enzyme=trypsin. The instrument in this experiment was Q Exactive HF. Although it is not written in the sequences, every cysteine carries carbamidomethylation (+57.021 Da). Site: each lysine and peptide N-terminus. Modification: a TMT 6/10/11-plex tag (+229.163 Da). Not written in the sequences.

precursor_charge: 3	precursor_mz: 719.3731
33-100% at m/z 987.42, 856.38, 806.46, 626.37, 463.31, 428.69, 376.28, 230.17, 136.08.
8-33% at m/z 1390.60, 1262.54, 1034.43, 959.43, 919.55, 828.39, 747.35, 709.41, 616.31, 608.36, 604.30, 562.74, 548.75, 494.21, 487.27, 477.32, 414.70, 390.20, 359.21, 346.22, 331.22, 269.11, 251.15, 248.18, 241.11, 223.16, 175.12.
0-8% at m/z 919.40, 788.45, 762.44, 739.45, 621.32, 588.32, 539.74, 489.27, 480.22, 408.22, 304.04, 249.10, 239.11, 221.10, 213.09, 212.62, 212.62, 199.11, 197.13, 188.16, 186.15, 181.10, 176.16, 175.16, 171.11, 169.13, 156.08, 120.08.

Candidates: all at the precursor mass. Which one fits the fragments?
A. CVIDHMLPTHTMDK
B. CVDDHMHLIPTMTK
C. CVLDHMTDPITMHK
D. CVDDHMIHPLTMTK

Answer: B
In terms of matched b and y ions, the counts are 3 for A, 14 for B, 3 for C and 12 for D.

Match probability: 99%
Peak annotations: 230.17 is whole tag, 376.28 is y1, 390.20 is b1, 428.69 is b5++, 477.32 is y2, 489.27 is b2, 494.21 is b6++, 562.74 is b7++, 604.30 is b3, 608.36 is y3, 709.41 is y4, 788.45 is y5-H2O, 806.46 is y5, 828.39 is a5, 856.38 is b5, 919.55 is y6, 959.43 is a6, 987.42 is b6